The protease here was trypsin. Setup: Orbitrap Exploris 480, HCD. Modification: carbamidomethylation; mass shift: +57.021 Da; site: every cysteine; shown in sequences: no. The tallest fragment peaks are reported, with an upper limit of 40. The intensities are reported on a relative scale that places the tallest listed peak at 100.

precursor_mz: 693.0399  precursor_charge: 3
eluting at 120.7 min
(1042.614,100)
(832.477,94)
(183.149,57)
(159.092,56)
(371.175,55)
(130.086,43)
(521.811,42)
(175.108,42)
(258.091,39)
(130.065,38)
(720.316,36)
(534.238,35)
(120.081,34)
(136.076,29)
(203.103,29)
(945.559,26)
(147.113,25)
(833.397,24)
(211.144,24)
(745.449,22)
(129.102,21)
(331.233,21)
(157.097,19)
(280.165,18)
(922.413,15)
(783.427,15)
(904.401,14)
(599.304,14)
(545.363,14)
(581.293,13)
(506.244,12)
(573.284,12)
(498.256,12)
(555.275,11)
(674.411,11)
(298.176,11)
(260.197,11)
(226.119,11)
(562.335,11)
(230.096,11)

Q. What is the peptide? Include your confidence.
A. TTPCIYWLPLSAETIAIK
Match confidence: 99%
Lower-ranked matches: n/a

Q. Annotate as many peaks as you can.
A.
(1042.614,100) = y_10+
(832.477,94) = y_8+
(183.149,57) = int. LP-CO
(159.092,56) = Imm-W
(371.175,55) = int. PCI
(130.086,43) = y_1-NH3+
(521.811,42) = y_10++
(175.108,42) = a_2+
(258.091,39) = int. PC
(130.065,38) = unknown
(720.316,36) = int. PCIYW
(534.238,35) = int. PCIY
(120.081,34) = unknown
(136.076,29) = Imm-Y
(203.103,29) = b_2+
(945.559,26) = y_9+
(147.113,25) = y_1+
(833.397,24) = int. PCIYWL
(211.144,24) = int. LP
(745.449,22) = y_7+
(129.102,21) = y_1-H2O+
(331.233,21) = y_3+
(157.097,19) = unknown
(280.165,18) = int. PLS-H2O
(922.413,15) = b_7+
(783.427,15) = unknown
(904.401,14) = b_7-H2O+
(599.304,14) = int. PLSAET
(545.363,14) = y_5+
(581.293,13) = unknown
(506.244,12) = unknown
(573.284,12) = unknown
(498.256,12) = int. PLSAE
(555.275,11) = unknown
(674.411,11) = y_6+
(298.176,11) = int. PLS
(260.197,11) = y_2+
(226.119,11) = unknown
(562.335,11) = unknown
(230.096,11) = int. PC-CO